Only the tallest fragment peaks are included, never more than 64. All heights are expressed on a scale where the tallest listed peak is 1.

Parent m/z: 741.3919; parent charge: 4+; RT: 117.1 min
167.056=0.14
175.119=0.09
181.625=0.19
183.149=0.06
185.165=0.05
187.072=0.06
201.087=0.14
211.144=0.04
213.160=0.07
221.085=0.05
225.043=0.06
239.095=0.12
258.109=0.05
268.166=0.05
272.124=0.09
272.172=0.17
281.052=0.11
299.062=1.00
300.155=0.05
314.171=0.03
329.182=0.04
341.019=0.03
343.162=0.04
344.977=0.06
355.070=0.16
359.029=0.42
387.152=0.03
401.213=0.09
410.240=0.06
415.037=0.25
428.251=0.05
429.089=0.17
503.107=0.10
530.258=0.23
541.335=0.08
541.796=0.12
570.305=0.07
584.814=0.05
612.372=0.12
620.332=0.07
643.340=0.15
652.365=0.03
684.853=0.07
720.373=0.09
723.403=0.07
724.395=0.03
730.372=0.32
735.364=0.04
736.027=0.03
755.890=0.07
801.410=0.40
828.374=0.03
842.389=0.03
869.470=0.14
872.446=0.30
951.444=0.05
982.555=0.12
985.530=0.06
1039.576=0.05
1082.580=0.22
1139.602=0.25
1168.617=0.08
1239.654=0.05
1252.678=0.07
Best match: VLSQLAEQLGEAEAAAELGPLAASLEEPR, 99%
Mods: none | Formula: C128H212N34O46 | Monoisotopic mass: 2961.5295 Da | Share of listed intensity explained: 55% | Cleavages seen: 21 of 28 | Order taken from the database: V1-L2, S3-Q4, E7-Q8, E13-E17
Fragment annotation:
175.119: y1
183.149: PL-28 internal
185.165: a2
187.072: GE internal
201.087: AE internal
211.144: PL internal
213.160: b2
258.109: EQ internal
268.166: LGP internal
272.124: AEA internal
272.172: y2
300.155: LGE internal
314.171: LAE internal
329.182: LSQ internal
343.162: AEAA internal
387.152: GEAE internal
401.213: y3
410.240: b4-18
428.251: b4
530.258: y4
541.335: b5
541.796: y10(2+)
570.305: y11(2+)
612.372: b6
643.340: y5
723.403: b7-18
730.372: y6
801.410: y7
869.470: b8
872.446: y8
982.555: b9
985.530: y9
1039.576: b10
1082.580: y10
1139.602: y11
1168.617: b11
1239.654: b12
1252.678: y12

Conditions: The sample is from Cricetulus griseus. Conditions of this sample: strain: CHO-K1GS (non-antibody producing); material: cell pellet; medium: CD FortiCHO with 4 mM L-glutamine; treatment: cycloheximide before harvest; dose: 100 µg/ml for 5 min; time: 96 h (exponential phase). Digestion: trypsin. Instrument: Orbitrap Eclipse, HCD.